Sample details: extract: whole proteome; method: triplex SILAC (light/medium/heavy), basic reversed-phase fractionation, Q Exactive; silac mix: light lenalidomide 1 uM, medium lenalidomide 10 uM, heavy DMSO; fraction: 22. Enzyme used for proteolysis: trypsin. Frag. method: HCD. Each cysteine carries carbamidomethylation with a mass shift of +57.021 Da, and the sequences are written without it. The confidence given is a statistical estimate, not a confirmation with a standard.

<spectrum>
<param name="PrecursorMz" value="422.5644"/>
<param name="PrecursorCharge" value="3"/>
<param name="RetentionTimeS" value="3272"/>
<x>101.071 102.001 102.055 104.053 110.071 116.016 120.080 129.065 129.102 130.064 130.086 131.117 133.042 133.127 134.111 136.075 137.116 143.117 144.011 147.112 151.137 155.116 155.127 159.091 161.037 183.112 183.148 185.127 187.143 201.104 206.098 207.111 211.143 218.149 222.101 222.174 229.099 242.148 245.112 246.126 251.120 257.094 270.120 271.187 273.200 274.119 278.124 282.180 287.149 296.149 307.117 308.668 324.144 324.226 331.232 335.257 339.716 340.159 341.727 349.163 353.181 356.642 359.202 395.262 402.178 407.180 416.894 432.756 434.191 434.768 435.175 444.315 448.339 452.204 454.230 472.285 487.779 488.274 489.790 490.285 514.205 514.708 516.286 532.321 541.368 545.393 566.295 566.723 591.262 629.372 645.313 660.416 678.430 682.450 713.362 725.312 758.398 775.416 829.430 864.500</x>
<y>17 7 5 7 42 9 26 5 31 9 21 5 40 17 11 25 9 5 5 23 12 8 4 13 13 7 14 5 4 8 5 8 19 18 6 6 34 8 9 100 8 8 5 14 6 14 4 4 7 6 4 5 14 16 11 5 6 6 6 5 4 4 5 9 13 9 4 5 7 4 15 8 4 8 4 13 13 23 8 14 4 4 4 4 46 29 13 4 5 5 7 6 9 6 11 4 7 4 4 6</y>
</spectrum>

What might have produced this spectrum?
{"CLQWHPLLAK": "99%"}

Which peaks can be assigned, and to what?
101.071: immonium Q
110.071: immonium H
129.102: y1-H2O
130.086: y1-NH3
133.042: a1
147.112: y1
159.091: immonium W
218.149: y2
246.126: a2
271.187: y5(2+)
274.119: b2
324.226: internal-PLL
331.232: y3
339.716: y6(2+)
395.262: internal-PLLA
402.178: b3
432.756: y7(2+)
444.315: y4
452.204: internal-QWH
488.274: y8-NH3(2+)
541.368: y5
678.430: y6
725.312: b5
864.500: y7

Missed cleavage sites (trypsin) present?
None.

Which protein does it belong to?
HMG box transcription factor BBX (BBX, Q8WY36), residues 25 to 34.

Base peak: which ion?
At m/z 246.126 the ion is a2, which denotes the first 2 residues (CL), charge 1+, minus CO.

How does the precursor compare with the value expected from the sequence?
Since the calculated m/z is 422.5656, the error works out to -2.9 ppm.